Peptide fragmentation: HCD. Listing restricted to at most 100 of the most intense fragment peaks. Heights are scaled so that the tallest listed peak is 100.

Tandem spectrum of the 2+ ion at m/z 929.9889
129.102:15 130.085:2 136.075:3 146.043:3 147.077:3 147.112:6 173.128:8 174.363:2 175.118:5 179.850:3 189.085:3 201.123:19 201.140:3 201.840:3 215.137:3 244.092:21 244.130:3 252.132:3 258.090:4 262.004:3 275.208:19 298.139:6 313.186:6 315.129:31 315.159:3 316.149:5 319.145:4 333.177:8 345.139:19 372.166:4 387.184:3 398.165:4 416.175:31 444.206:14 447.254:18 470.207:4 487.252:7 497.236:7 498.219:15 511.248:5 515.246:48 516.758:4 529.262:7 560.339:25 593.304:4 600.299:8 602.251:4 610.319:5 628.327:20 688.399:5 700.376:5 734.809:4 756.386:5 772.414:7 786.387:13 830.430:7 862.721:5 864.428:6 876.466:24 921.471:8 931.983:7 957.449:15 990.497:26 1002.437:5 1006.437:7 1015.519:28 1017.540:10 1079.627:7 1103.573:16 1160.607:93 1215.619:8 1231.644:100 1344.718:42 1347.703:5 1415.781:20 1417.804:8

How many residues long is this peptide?
A total of 18 residues.

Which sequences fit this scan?
VTDQAIAGLNGMQLGDKK - 99%

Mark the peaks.
147.112,y1
275.208,y2
447.254,y4
560.339,y5
688.399,y6
876.466,y8
990.497,y9
1103.573,y10
1160.607,y11
1231.644,y12
1344.718,y13
772.414,y15(2+)
201.123,b2
316.149,b3
444.206,b4
515.246,b5
628.327,b6
756.386,b8
129.102,y1-H2O
130.085,y1-NH3
298.139,b3-H2O
497.236,b5-H2O
498.219,b5-NH3
610.319,b6-H2O
173.128,a2
487.252,a5
921.471,prec-NH3(2+)
244.092,internal DQ
244.130,internal DK
313.186,internal QAI
315.129,internal DQA
345.139,internal TDQ
416.175,internal TDQA

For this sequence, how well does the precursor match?
The theoretical value, m/z 929.9882, yields a relative error of +0.8 ppm.

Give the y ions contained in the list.
y1, y2, y4, y5, y6, y8, y9, y10, y11, y12, y13 and y15.

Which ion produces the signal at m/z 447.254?
That peak, m/z 447.254, is y4: the last 4 residues (GDKK), charge 1+.